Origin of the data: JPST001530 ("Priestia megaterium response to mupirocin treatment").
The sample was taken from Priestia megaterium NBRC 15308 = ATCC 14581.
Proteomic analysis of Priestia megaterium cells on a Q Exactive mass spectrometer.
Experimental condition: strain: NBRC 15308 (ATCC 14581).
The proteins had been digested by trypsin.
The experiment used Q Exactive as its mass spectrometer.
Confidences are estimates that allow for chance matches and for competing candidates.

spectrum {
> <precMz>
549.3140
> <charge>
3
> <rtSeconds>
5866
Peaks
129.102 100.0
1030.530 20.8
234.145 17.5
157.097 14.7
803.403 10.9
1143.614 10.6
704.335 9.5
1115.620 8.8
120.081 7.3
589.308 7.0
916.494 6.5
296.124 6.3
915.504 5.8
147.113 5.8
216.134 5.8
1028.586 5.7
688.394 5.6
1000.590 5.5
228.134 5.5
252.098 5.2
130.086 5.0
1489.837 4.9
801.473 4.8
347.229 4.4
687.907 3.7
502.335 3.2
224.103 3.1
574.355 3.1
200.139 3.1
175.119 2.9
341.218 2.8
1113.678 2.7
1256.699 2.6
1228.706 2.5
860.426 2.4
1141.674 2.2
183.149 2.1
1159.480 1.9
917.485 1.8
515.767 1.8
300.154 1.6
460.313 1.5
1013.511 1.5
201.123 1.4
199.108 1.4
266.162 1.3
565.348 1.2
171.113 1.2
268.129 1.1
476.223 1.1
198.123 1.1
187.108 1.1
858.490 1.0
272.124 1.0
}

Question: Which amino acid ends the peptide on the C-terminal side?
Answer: That is lysine (K).

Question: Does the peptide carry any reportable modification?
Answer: No, none.

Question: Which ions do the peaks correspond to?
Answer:
- 120.081: imm. F
- 129.102: a2
- 130.086: y1-NH3
- 147.113: y1
- 157.097: b2
- 200.139: internal-IN-CO
- 201.123: internal-IS
- 216.134: y2-H2O
- 228.134: internal-IN
- 234.145: y2
- 272.124: b3
- 341.218: internal-INL
- 347.229: y3
- 460.313: y4
- 476.223: internal-DGFR
- 574.355: y5
- 687.907: y12(2+)
- 860.426: b8
- 1489.837: y13

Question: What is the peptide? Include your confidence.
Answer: GVDGFRLDVINLISK (confidence 99%)

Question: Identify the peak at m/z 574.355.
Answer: m/z 574.355: y5, the last 5 residues (NLISK), charge 1+.